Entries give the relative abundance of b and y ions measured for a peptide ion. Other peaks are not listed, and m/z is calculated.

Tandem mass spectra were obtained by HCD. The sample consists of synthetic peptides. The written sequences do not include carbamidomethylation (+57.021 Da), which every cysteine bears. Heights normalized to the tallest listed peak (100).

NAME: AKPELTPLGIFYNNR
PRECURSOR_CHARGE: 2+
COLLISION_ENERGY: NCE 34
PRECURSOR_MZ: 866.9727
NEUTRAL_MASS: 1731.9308
mz:1093.579 | h:100 | label:y9
mz:1194.627 | h:25 | label:y10
mz:1533.806 | h:17 | label:y13
mz:883.442 | h:17 | label:y7
mz:1307.711 | h:15 | label:y11
mz:713.337 | h:12 | label:y5
mz:200.139 | h:7 | label:b2
mz:547.293 | h:6 | label:y9++
mz:996.526 | h:6 | label:y8
mz:1436.753 | h:6 | label:y12
mz:767.407 | h:5 | label:y13++
mz:566.268 | h:5 | label:y4
mz:175.119 | h:5 | label:y1
mz:826.421 | h:4 | label:y6
mz:403.205 | h:3 | label:y3
mz:640.366 | h:2 | label:b6
mz:289.162 | h:2 | label:y2
mz:831.454 | h:2 | label:y14++
mz:597.817 | h:2 | label:y10++
mz:539.319 | h:1 | label:b5
mz:369.213 | h:1 | label:b7++
mz:426.235 | h:1 | label:b4
mz:297.192 | h:1 | label:b3
mz:1020.609 | h:1 | label:b10
END

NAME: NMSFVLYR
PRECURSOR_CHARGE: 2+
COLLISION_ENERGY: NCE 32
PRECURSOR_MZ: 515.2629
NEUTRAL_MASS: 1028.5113
mz:784.435 | h:100 | label:y6
mz:697.403 | h:34 | label:y5
mz:550.335 | h:22 | label:y4
mz:451.266 | h:20 | label:y3
mz:246.091 | h:20 | label:b2
mz:338.182 | h:8 | label:y2
mz:175.119 | h:8 | label:y1
mz:333.123 | h:5 | label:b3
mz:915.476 | h:3 | label:y7
mz:458.241 | h:1 | label:y7++
mz:480.191 | h:1 | label:b4
mz:275.671 | h:1 | label:y4++
END

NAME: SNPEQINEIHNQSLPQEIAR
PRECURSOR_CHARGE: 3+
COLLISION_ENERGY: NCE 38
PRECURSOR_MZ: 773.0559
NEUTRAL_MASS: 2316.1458
mz:713.394 | h:100 | label:y6
mz:1155.612 | h:42 | label:y10
mz:913.510 | h:38 | label:y8
mz:175.119 | h:29 | label:y1
mz:1292.671 | h:29 | label:y11
mz:202.082 | h:25 | label:b2
mz:1041.569 | h:20 | label:y9
mz:826.478 | h:18 | label:y7
mz:646.839 | h:16 | label:y11++
mz:359.240 | h:13 | label:y3
mz:246.156 | h:8 | label:y2
mz:616.341 | h:8 | label:y5
mz:488.283 | h:8 | label:y4
mz:1405.755 | h:7 | label:y12
mz:1058.543 | h:3 | label:y18++
mz:703.381 | h:3 | label:y12++
mz:299.135 | h:2 | label:b3
mz:881.466 | h:2 | label:y15++
END

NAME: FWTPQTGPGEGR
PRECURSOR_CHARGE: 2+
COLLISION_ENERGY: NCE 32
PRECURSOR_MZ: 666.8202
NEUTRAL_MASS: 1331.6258
mz:898.438 | h:100 | label:y9
mz:449.723 | h:38 | label:y9++
mz:334.155 | h:37 | label:b2
mz:999.485 | h:35 | label:y10
mz:673.326 | h:27 | label:y7
mz:572.279 | h:18 | label:y6
mz:500.246 | h:11 | label:y10++
mz:801.385 | h:11 | label:y8
mz:232.140 | h:10 | label:y2
mz:515.257 | h:9 | label:y5
mz:435.203 | h:8 | label:b3
mz:175.119 | h:3 | label:y1
mz:401.196 | h:2 | label:y8++
mz:593.286 | h:2 | label:y11++
mz:1185.565 | h:2 | label:y11
mz:418.204 | h:1 | label:y4
mz:361.183 | h:1 | label:y3
mz:286.643 | h:1 | label:y6++
END

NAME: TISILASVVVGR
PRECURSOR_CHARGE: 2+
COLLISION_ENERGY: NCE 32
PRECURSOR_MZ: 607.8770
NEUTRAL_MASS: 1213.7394
mz:1000.615 | h:100 | label:y10
mz:800.499 | h:76 | label:y8
mz:687.415 | h:64 | label:y7
mz:616.378 | h:32 | label:y6
mz:215.139 | h:31 | label:b2
mz:302.171 | h:16 | label:b3
mz:913.583 | h:16 | label:y9
mz:430.277 | h:11 | label:y4
mz:529.346 | h:10 | label:y5
mz:175.119 | h:5 | label:y1
mz:415.255 | h:4 | label:b4
mz:331.209 | h:4 | label:y3
END

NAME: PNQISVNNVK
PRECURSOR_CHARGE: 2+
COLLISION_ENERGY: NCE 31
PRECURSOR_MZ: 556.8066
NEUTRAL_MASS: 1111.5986
mz:660.367 | h:100 | label:y6
mz:340.162 | h:65 | label:b3
mz:212.103 | h:54 | label:b2
mz:773.452 | h:42 | label:y7
mz:901.510 | h:39 | label:y8
mz:1015.553 | h:34 | label:y9
mz:147.113 | h:28 | label:y1
mz:453.246 | h:25 | label:b4
mz:474.267 | h:18 | label:y4
mz:573.336 | h:14 | label:y5
mz:867.432 | h:9 | label:b8
mz:540.278 | h:8 | label:b5
mz:246.181 | h:5 | label:y2
END

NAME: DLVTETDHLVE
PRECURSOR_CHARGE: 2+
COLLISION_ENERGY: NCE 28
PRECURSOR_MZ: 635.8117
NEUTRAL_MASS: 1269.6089
mz:229.118 | h:100 | label:b2
mz:148.060 | h:52 | label:y1
mz:943.437 | h:44 | label:y8
mz:328.187 | h:21 | label:b3
mz:713.346 | h:20 | label:y6
mz:1042.505 | h:13 | label:y9
mz:842.389 | h:12 | label:y7
mz:612.299 | h:9 | label:y5
mz:512.751 | h:8 | label:b9++
mz:497.272 | h:5 | label:y4
mz:1123.563 | h:5 | label:b10
mz:429.234 | h:4 | label:b4
mz:1024.495 | h:3 | label:b9
mz:247.129 | h:3 | label:y2
END

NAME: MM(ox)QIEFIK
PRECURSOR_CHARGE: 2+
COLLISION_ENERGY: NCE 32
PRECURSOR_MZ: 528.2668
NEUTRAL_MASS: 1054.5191
mz:777.451 | h:100 | label:y6
mz:147.113 | h:64 | label:y1
mz:279.083 | h:62 | label:b2
mz:649.392 | h:46 | label:y5
mz:536.308 | h:44 | label:y4
mz:924.486 | h:42 | label:y7
mz:407.265 | h:34 | label:y3
mz:462.747 | h:33 | label:y7++
mz:407.142 | h:28 | label:b3
mz:260.197 | h:27 | label:y2
mz:649.268 | h:11 | label:b5
mz:520.226 | h:10 | label:b4
mz:796.337 | h:8 | label:b6
mz:909.421 | h:1 | label:b7
mz:389.229 | h:1 | label:y6++
END

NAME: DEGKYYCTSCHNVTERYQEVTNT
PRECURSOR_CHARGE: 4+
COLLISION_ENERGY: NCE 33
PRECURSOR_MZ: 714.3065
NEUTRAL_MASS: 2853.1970
mz:807.667 | h:100 | label:b19+++
mz:120.066 | h:93 | label:y1
mz:245.077 | h:45 | label:b2
mz:840.690 | h:37 | label:b20+++
mz:764.653 | h:33 | label:b18+++
mz:758.285 | h:29 | label:b12++
mz:593.257 | h:25 | label:b5
mz:1210.997 | h:23 | label:b19++
mz:430.193 | h:21 | label:b4
mz:234.108 | h:17 | label:y2
mz:807.819 | h:16 | label:b13++
mz:874.373 | h:16 | label:b21+++
mz:302.098 | h:14 | label:b3
mz:701.264 | h:12 | label:b11++
END

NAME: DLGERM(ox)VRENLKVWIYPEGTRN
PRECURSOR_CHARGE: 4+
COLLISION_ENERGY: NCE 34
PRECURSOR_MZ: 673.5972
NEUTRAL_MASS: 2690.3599
mz:673.326 | h:100 | label:y6
mz:337.167 | h:27 | label:y6++
mz:447.231 | h:14 | label:y4
mz:836.390 | h:14 | label:y7
mz:133.061 | h:11 | label:y1
mz:576.274 | h:10 | label:y5
mz:418.698 | h:7 | label:y7++
mz:729.380 | h:7 | label:b12++
mz:778.914 | h:6 | label:b13++
mz:871.954 | h:6 | label:b14++
mz:229.118 | h:6 | label:b2
mz:581.638 | h:6 | label:b14+++
mz:673.688 | h:4 | label:b16+++
mz:619.333 | h:4 | label:b15+++
mz:658.690 | h:3 | label:y16+++
mz:949.474 | h:3 | label:y8
mz:928.496 | h:3 | label:b15++
mz:1010.028 | h:2 | label:b16++
mz:519.612 | h:2 | label:b13+++
mz:390.210 | h:1 | label:y3
mz:738.404 | h:1 | label:y12++
mz:859.452 | h:1 | label:y21+++
mz:608.791 | h:1 | label:b10++
mz:492.605 | h:1 | label:y12+++
mz:289.162 | h:1 | label:y2
mz:1135.553 | h:1 | label:y9
END

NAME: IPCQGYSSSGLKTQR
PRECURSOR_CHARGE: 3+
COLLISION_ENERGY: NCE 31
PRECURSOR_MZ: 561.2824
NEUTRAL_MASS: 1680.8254
mz:736.352 | h:100 | label:y13++
mz:784.878 | h:71 | label:y14++
mz:656.336 | h:55 | label:y12++
mz:592.307 | h:54 | label:y11++
mz:404.225 | h:26 | label:y3
mz:532.320 | h:24 | label:y4
mz:482.265 | h:18 | label:y9++
mz:702.426 | h:16 | label:y6
mz:175.119 | h:15 | label:y1
mz:211.144 | h:14 | label:b2
mz:963.522 | h:13 | label:y9
mz:1183.607 | h:12 | label:y11
mz:395.233 | h:11 | label:y7++
mz:876.490 | h:11 | label:y8
mz:789.458 | h:8 | label:y7
mz:438.749 | h:8 | label:y8++
mz:351.716 | h:7 | label:y6++
mz:719.318 | h:6 | label:b6
mz:303.178 | h:5 | label:y2
mz:563.796 | h:5 | label:y10++
mz:323.206 | h:5 | label:y5++
mz:266.664 | h:4 | label:y4++
END

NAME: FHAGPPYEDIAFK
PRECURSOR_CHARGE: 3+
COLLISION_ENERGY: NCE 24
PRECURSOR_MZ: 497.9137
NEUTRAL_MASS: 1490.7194
mz:304.153 | h:100 | label:b6++
mz:722.372 | h:71 | label:y6
mz:510.246 | h:58 | label:b5
mz:593.329 | h:40 | label:y5
mz:255.627 | h:32 | label:b5++
mz:885.435 | h:27 | label:y7
mz:413.193 | h:26 | label:b4
mz:770.362 | h:18 | label:b7
mz:365.218 | h:17 | label:y3
mz:478.302 | h:12 | label:y4
mz:294.181 | h:11 | label:y2
mz:607.299 | h:10 | label:b6
mz:982.488 | h:9 | label:y8
mz:491.748 | h:7 | label:y8++
mz:450.206 | h:6 | label:b8++
mz:385.685 | h:6 | label:b7++
mz:147.113 | h:5 | label:y1
mz:507.719 | h:5 | label:b9++
mz:285.135 | h:4 | label:b2
mz:1014.432 | h:4 | label:b9
mz:540.274 | h:4 | label:y9++
mz:356.172 | h:2 | label:b3
mz:361.690 | h:1 | label:y6++
mz:673.314 | h:1 | label:b12++
mz:564.261 | h:1 | label:b10++
mz:899.405 | h:1 | label:b8
mz:599.780 | h:1 | label:b11++
mz:239.655 | h:1 | label:y4++
mz:297.168 | h:1 | label:y5++
mz:1198.553 | h:1 | label:b11
mz:568.785 | h:1 | label:y10++
mz:672.833 | h:1 | label:y12++
mz:207.100 | h:1 | label:b4++
mz:604.303 | h:1 | label:y11++
mz:1127.516 | h:1 | label:b10
END

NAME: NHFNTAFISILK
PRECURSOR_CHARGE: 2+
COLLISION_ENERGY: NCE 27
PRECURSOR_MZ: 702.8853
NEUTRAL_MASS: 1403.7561
mz:252.109 | h:100 | label:b2
mz:1153.662 | h:76 | label:y10
mz:1006.593 | h:44 | label:y9
mz:645.864 | h:40 | label:y11++
mz:399.178 | h:29 | label:b3
mz:260.197 | h:23 | label:y2
mz:460.313 | h:17 | label:y4
mz:147.113 | h:14 | label:y1
mz:892.550 | h:13 | label:y8
mz:832.374 | h:12 | label:b7
mz:945.458 | h:12 | label:b8
mz:1032.490 | h:10 | label:b9
mz:720.465 | h:9 | label:y6
mz:791.503 | h:9 | label:y7
mz:513.220 | h:7 | label:b4
mz:516.749 | h:7 | label:b9++
mz:573.397 | h:6 | label:y5
mz:1258.658 | h:6 | label:b11
mz:1145.574 | h:6 | label:b10
mz:373.281 | h:6 | label:y3
mz:473.233 | h:5 | label:b8++
mz:614.268 | h:4 | label:b5
mz:416.690 | h:3 | label:b7++
mz:573.291 | h:1 | label:b10++
mz:343.156 | h:1 | label:b6++
mz:629.833 | h:1 | label:b11++
END

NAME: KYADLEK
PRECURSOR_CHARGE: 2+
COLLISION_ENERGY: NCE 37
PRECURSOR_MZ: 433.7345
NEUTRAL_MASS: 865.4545
mz:147.113 | h:100 | label:y1
mz:575.304 | h:44 | label:y5
mz:276.155 | h:40 | label:y2
mz:389.239 | h:34 | label:y3
mz:738.367 | h:29 | label:y6
mz:504.266 | h:19 | label:y4
mz:478.230 | h:7 | label:b4
END